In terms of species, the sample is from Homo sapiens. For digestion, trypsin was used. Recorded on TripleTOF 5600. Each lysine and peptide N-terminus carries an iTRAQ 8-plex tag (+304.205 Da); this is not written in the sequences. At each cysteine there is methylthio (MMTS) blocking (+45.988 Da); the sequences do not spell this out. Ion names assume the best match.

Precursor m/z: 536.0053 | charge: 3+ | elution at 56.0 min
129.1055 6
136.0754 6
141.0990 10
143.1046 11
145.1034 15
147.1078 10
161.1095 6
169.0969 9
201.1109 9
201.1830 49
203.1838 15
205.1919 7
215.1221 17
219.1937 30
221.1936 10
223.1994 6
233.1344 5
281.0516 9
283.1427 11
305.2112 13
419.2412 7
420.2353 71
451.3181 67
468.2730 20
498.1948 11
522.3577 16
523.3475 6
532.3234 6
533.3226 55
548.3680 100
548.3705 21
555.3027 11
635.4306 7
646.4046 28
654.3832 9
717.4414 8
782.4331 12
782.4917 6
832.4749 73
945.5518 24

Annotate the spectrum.
451.3181  y1
548.3705  y2
420.2353  b1
533.3226  b2
646.4046  b3
717.4414  b4
832.4749  b5
945.5518  b6
305.2112  tag ion

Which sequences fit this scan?
DILADLIPK
How sure: 99%
Alternative assignments: nothing close

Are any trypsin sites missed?
No, none.

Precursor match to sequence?
The calculated value is m/z 536.0060, and the resulting error is -1.4 ppm.

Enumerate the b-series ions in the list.
b1, b2, b3, b4, b5 and b6.

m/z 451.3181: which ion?
At m/z 451.3181 the ion is y1, which denotes the last residue (K), charge 1+.